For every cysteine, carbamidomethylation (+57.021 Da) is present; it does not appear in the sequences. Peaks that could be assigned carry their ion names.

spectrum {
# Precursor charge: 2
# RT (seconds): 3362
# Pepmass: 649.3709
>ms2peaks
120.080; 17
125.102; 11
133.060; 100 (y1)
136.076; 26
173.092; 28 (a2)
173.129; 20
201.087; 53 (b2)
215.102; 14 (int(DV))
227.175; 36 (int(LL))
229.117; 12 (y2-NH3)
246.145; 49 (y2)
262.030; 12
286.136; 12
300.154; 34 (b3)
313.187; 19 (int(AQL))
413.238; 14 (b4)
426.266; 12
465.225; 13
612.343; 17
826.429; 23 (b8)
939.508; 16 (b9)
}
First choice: AEVLDVAQLLLN
Reliability: 99%
PTMs: none
Elemental formula: C58H100N14O19
Theoretical neutral mass: 1296.7289 Da
Error: -1.3 ppm
Share of listed intensity explained: 74%
Backbone bonds with an ion: 7 of 11
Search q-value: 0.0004
Specificity: one end was not made by the enzyme
Order not fixed by the main ion series: A1-E2, D5-Q8

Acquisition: Sample details: organism: Mycobacterium smegmatis; material: cell lysate immunoprecipitate; treatment: anti-FLAG pull-down; time: 12 h growth. Digestion protease: trypsin. The spectra come from orbitrap, and fragmentation was by HCD.